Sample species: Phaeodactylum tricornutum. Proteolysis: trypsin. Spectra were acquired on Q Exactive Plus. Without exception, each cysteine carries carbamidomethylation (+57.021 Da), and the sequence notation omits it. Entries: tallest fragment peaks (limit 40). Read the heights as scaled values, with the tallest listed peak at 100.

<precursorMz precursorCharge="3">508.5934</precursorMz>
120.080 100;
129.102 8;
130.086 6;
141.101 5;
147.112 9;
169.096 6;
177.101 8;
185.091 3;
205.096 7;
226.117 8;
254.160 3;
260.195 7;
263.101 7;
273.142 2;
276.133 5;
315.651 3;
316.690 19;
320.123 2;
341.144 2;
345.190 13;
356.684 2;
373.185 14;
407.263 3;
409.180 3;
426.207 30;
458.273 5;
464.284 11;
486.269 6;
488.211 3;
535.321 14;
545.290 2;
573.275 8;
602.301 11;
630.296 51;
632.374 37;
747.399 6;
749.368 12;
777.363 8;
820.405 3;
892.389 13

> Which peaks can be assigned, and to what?
* 147.112 = y1 +K
* 260.195 = y2 +L
* 407.263 = y3 +F
* 464.284 = y4 +G
* 535.321 = y5 +A
* 632.374 = y6 +P
* 316.690 = y6²⁺
* 747.399 = y7 +D
* 254.160 = b2 +RP
* 426.207 = b4 +GD
* 573.275 = b5 +F
* 630.296 = b6 +G
* 315.651 = b6²⁺
* 777.363 = b7 +F
* 892.389 = b8 +D
* 129.102 = y1-H2O
* 130.086 = y1-NH3
* 409.180 = b4-NH3
* 205.096 = b4-NH3²⁺
* 602.301 = a6
* 749.368 = a7
* 141.101 = int PA-CO
* 169.096 = int PA
* 226.117 = int PAG
* 263.101 = int DF
* 276.133 = int AGF
* 320.123 = int GDF
* 341.144 = int DPAG
* 373.185 = int PAGF
* 486.269 = int PAGFL
* 120.080 = immonium F

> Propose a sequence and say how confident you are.
  RPGDFGFDPAGFLK | almost certain

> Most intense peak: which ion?
Peak at m/z 120.080, assigned immonium F: the immonium ion of phenylalanine.

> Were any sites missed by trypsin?
No missed cleavages.